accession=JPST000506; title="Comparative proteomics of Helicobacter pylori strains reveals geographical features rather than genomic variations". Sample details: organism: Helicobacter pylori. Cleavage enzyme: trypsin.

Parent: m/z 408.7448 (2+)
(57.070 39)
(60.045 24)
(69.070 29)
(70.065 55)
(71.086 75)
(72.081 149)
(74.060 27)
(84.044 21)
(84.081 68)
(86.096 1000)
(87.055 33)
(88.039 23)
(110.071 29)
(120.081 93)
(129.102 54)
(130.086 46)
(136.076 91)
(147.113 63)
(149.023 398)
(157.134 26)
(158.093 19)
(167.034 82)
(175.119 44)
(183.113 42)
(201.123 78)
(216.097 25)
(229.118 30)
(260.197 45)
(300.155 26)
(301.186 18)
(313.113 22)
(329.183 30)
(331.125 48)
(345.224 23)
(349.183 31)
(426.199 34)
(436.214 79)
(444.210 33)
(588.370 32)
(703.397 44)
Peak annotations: 147.113 = y1+; 260.197 = y2+; 588.370 = y5+; 703.397 = y6+; 229.118 = b2+; 444.210 = b4+; 129.102 = y1-H2O+; 130.086 = y1-NH3+; 426.199 = b4-H2O+; 201.123 = a2+; 216.097 = int(NT); 313.113 = int(DNT-H2O); 329.183 = int(NTL); 331.125 = int(DNT); 74.060 = immonium T; 84.081 = immonium K-NH3; 86.096 = immonium L/I; 87.055 = immonium N; 88.039 = immonium D
Best candidate: IDNTLIK (50%) / LDNTLIK (50%)
Measured neutral mass: 815.475 Da